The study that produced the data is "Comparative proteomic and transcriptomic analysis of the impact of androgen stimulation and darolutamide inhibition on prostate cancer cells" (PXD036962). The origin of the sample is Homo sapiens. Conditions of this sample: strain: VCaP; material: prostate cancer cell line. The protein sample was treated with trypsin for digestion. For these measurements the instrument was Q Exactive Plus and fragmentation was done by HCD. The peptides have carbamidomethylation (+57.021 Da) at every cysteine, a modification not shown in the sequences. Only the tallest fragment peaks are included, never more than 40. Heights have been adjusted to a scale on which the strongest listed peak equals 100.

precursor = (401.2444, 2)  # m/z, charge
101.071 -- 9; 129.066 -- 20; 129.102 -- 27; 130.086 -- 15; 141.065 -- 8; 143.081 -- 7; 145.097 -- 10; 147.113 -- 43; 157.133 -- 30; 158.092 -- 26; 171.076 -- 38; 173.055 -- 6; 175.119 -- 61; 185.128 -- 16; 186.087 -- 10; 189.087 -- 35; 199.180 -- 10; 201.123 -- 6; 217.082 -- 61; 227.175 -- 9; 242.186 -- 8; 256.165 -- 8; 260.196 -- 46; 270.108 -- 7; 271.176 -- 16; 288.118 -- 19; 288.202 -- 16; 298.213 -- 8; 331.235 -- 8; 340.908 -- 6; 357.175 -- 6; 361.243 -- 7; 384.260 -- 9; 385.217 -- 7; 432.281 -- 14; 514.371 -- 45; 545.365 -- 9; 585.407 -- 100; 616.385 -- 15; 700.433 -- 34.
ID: TDALLLR (uncertain, 60%); else TDAIILR (uncertain, 40%)
Leucine and isoleucine cannot be told apart here.
Neutral mass: 800.474 Da
Explained peaks under the best match:
| m/z | ion |
|---|---|
| 585.407 | y5 |
| 175.119 | y1 |
| 217.082 | b2 |
| 514.371 | y4 |
| 189.087 | a2 |
| 700.433 | y6 |
| 157.133 | internal AL-CO |
| 158.092 | y1-NH3 |
| 288.118 | b3 |
| 288.202 | y2 |
| 271.176 | y2-NH3 |
| 185.128 | internal AL |
| 199.180 | internal LL-CO |
| 227.175 | internal LL |
| 384.260 | y3-NH3 |
| 298.213 | internal ALL |
| 270.108 | b3-H2O |